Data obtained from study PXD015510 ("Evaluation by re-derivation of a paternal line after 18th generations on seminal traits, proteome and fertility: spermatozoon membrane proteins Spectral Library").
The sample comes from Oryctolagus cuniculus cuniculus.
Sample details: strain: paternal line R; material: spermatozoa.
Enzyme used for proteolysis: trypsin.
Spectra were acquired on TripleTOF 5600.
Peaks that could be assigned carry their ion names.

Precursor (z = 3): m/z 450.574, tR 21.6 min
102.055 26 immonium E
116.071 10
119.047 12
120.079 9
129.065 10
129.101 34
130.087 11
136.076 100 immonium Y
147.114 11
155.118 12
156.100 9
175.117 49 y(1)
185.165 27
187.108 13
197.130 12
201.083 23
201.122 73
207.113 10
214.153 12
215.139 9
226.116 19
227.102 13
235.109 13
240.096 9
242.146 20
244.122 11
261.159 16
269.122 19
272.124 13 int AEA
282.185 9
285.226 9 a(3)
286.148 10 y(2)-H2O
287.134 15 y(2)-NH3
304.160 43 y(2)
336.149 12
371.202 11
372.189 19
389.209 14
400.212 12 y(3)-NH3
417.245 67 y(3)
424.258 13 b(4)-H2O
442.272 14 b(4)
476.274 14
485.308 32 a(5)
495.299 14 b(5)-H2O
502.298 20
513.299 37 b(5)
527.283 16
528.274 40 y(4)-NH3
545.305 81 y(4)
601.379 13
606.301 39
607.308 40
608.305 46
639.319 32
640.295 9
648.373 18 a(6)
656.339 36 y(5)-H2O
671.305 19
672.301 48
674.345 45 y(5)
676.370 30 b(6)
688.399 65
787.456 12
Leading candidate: KLAEAYEQIER
Est. probability: 99%
PTMs: none; Intensity explained: 45%; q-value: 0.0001; Species: Oryctolagus cuniculus; Observed mass: 1348.700 Da; Residues the ladder does not order: K1-E4